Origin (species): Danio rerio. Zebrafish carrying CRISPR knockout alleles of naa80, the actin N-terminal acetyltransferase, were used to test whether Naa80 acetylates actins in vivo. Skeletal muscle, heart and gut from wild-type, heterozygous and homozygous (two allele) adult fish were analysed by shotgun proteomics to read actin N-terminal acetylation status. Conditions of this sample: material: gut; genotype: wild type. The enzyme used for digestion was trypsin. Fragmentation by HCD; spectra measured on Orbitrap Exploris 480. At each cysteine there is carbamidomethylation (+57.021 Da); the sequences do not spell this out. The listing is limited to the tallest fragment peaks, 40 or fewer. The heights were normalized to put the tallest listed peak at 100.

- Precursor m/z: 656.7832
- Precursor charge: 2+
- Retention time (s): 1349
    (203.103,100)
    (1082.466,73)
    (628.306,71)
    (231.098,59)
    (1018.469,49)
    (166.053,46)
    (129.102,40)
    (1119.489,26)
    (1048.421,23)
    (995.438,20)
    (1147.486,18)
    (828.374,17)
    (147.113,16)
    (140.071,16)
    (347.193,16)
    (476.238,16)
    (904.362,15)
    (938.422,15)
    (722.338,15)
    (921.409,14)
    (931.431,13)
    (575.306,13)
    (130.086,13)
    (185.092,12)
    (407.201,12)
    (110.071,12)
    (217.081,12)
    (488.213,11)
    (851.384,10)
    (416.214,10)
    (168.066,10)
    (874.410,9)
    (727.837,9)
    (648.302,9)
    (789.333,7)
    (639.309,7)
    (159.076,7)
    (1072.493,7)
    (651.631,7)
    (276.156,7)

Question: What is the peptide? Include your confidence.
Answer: TESGSEM(ox)VEAEK (confidence 0.99)

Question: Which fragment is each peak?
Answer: 203.103: a2+, 1082.466: y10+, 231.098: b2+, 1018.469: y10-CH4SO+, 129.102: y1-H2O+, 995.438: y9+, 147.113: y1+, 347.193: y3+, 476.238: y4+, 938.422: y8+, 722.338: y6+, 575.306: y5+, 130.086: y1-NH3+, 217.081: internal ES, 851.384: y7+, 276.156: y2+

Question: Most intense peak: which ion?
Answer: The annotation at m/z 203.103 is a2+, which stands for the first 2 residues (TE), charge 1+, minus CO.

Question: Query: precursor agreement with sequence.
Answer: Since the calculated m/z is 656.7823, the error works out to +1.4 ppm.

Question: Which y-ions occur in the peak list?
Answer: y1, y2, y3, y4, y5, y6, y7, y8, y9 and y10.